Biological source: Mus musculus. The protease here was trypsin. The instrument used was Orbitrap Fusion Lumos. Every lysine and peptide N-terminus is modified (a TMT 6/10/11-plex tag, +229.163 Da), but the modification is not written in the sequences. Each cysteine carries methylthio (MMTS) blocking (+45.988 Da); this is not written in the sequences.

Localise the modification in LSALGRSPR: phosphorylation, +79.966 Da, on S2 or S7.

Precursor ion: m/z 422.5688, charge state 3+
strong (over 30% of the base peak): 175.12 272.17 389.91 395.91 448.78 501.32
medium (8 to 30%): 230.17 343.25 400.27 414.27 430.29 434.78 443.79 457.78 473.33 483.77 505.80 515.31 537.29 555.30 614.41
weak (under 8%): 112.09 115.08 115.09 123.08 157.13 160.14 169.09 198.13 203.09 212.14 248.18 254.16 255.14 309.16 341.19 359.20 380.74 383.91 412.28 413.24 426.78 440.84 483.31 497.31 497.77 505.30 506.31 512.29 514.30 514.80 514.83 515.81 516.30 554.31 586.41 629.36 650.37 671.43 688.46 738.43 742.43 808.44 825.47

It is on S7, making the peptide LSALGRS[Phospho]PR. The ion evidence from b6++ at 414.27, b2 at 430.29 and b3 at 501.32 matches a modified S7 and not a modification on S2.

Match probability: 99%
Assigned peaks: {"112.09": "immonium R-NH3", "175.12": "y1", "230.17": "tag ion", "254.16": "y2-H2O", "255.14": "y2-NH3", "272.17": "y2", "341.19": "y3-H3PO4", "343.25": "b1", "389.91": "precursor-H3PO4+++", "412.28": "b2-H2O", "413.24": "y8-H3PO4++", "414.27": "b6++", "430.29": "b2", "448.78": "b7-H3PO4++", "473.33": "a3", "483.31": "b3-H2O", "497.31": "b8-H3PO4++", "497.77": "b7++", "501.32": "b3", "537.29": "b8-H2O++", "554.31": "y5-H3PO4", "586.41": "a4", "614.41": "b4", "671.43": "b5", "738.43": "y7-H3PO4", "825.47": "y8-H3PO4"}